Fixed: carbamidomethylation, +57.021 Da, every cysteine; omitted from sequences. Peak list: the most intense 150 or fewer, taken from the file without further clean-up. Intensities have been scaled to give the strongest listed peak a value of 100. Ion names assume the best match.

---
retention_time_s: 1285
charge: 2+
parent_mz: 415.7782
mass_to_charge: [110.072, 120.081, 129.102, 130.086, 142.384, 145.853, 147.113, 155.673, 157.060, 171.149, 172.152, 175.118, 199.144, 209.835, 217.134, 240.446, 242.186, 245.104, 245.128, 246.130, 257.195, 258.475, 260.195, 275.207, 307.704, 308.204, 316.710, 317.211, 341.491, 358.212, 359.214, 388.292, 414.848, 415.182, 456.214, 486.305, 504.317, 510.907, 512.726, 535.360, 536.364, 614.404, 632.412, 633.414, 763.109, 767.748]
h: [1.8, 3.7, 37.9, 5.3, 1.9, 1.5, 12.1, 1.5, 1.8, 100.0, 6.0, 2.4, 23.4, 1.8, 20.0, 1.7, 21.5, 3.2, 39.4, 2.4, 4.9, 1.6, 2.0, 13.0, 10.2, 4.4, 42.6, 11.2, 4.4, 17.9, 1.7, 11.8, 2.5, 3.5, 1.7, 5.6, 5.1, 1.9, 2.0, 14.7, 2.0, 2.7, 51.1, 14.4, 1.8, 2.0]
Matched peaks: 147.11 -> y1 +K, 275.21 -> y2 +K, 388.29 -> y3 +L, 535.36 -> y4 +F, 632.41 -> y5 +P, 316.71 -> y5(2+), 199.14 -> b2 +VV, 129.10 -> y1-H2O, 130.09 -> y1-NH3, 257.20 -> y2-H2O, 171.15 -> a2, 217.13 -> int(PF-CO), 242.19 -> int(LK), 245.13 -> int(PF), 358.21 -> int(PFL), 486.31 -> int(PFLK), 120.08 -> imm F, 172.15 -> a2 iso1, 246.13 -> int(PF) iso1, 317.21 -> y5(2+) iso1, 359.21 -> int(PFL) iso1, 536.36 -> y4 iso1, 633.41 -> y5 iso1
Match: VVPFLKK
Reliability: strong
PTMs: none | Chemical formula: C42H71N9O8 | Theoretical neutral mass: 829.5426 Da | Neutral mass: 829.542 Da

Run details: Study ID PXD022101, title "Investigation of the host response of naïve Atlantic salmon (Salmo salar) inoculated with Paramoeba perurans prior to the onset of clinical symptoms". In terms of species, the sample is from Salmo salar. The sample: material: blood serum. The protein sample was treated with trypsin for digestion. Peptides were fragmented with HCD and the spectra were recorded on Q Exactive.